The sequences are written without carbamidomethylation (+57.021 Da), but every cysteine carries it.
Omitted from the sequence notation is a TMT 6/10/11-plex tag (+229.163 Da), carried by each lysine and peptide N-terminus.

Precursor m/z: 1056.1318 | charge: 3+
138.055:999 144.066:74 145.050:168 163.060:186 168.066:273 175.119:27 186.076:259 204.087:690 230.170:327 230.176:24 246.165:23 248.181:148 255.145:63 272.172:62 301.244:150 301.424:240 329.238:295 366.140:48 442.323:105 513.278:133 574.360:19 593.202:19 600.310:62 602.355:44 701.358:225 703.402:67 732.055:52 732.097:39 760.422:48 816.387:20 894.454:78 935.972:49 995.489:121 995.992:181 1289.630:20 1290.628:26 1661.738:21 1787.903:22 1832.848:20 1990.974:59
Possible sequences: no reliable match
Neutral mass: 3165.374 Da

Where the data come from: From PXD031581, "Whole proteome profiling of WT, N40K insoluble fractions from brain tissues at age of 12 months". The sample was obtained from Mus musculus. Experimental condition: run type: fraction series; material: hippocampus; time: 12 months of age; extract: RIPA-insoluble fraction (8 M urea, 2% SDS); tmt mix: wild type and N40K transgenic; fraction: 35. Cleavage enzyme: trypsin. Acquired on Q Exactive HF with HCD.